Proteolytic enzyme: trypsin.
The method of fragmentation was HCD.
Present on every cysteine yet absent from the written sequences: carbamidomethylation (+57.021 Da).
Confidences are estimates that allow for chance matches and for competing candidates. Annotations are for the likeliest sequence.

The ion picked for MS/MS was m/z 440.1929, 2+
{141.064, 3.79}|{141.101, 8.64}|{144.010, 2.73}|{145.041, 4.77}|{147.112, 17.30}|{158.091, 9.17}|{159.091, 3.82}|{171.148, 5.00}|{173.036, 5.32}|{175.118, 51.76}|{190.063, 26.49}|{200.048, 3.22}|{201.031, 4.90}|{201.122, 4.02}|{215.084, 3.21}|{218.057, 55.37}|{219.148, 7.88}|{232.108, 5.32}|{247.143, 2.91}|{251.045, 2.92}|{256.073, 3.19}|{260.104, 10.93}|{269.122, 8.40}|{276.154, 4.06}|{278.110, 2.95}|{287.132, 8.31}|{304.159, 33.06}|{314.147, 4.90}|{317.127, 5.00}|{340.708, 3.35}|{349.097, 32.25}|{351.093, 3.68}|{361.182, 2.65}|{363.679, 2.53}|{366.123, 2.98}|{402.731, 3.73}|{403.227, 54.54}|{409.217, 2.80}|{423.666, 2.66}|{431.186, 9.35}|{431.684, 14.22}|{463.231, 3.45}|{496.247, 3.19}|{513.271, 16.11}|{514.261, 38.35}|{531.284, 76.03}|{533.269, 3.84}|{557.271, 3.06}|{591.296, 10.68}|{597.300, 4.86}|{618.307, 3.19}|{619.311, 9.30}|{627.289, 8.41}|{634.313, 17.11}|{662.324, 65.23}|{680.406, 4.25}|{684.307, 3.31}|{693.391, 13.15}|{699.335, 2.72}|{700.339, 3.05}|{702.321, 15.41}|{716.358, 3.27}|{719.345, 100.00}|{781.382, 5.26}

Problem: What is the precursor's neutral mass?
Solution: The m/z less the proton mass (1.00728), all multiplied by 2, is 878.371 Da.

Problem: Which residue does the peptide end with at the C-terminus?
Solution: Arginine [R].

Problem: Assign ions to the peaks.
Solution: 175.118: y1 | 304.159: y2 | 403.227: y3 | 531.284: y4 | 662.324: y5 | 719.345: y6 | 218.057: b2 | 349.097: b3 | 158.091: y1-NH3 | 287.132: y2-NH3 | 513.271: y4-H2O | 514.261: y4-NH3 | 702.321: y6-NH3 | 200.048: b2-H2O | 190.063: a2 | 431.186: precursor-H2O^2+ | 232.108: MQ-CO internal | 260.104: MQ internal | 317.127: GMQ internal

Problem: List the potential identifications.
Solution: CGMQVER, 0.99

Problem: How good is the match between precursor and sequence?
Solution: Since the calculated m/z is 440.1942, the error works out to -3.0 ppm.

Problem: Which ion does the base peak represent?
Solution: m/z 719.345 = y6; the last 6 residues (GMQVER), charge 1+.

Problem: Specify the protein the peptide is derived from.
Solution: Glutamine synthetase (B9G79_16980, A0A1Z3NCI2, Bdellovibrio bacteriovorus), residues 203 to 209; it is shared, with other genes numbering 1.

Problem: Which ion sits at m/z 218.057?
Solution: For m/z 218.057, the assignment is b2: the first 2 residues (CG), charge 1+.